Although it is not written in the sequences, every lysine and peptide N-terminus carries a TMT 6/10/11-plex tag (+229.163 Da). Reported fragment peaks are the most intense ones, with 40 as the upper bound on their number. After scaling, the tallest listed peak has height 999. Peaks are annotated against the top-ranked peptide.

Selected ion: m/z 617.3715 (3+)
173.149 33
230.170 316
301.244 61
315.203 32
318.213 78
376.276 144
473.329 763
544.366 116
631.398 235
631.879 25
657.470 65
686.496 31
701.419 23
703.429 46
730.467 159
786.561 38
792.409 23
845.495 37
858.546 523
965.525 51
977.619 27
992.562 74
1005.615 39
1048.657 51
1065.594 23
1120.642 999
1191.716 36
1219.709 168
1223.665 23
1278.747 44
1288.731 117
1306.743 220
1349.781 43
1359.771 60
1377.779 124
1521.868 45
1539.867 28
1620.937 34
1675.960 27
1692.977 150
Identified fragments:
- 376.276: y1
- 473.329: y2
- 544.366: y3
- 631.398: y4
- 730.467: y5
- 845.495: y6
- 992.562: y7
- 1521.868: y10
- 686.496: b2
- 858.546: b4
- 1005.615: b5
- 1120.642: b6
- 1219.709: b7
- 1306.743: b8
- 1377.779: b9
- 1288.731: b8-H2O
- 1359.771: b9-H2O
- 301.244: a1
- 977.619: a5
- 1191.716: a7
- 1278.747: a8
- 1349.781: a9
- 230.170: whole tag
Possible identities:
1. VKGDFDVSAPK [99%]
Modifications: only the fixed ones; Calculated mass: 1849.0918 Da; Error: +0.5 ppm; Matched intensity: 85%; Protein: AHNAK nucleoprotein (AHNAK, A0A8C0MJ24); Protein positions: 2574-2584; Species: Canis lupus; Neutral mass: 1849.093 Da

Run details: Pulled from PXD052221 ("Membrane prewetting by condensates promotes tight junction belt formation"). The sample was sourced from Canis lupus familiaris. Recorded for this sample: strain: MDCK-II. The proteins underwent trypsin digestion. The data come from Orbitrap Fusion Lumos.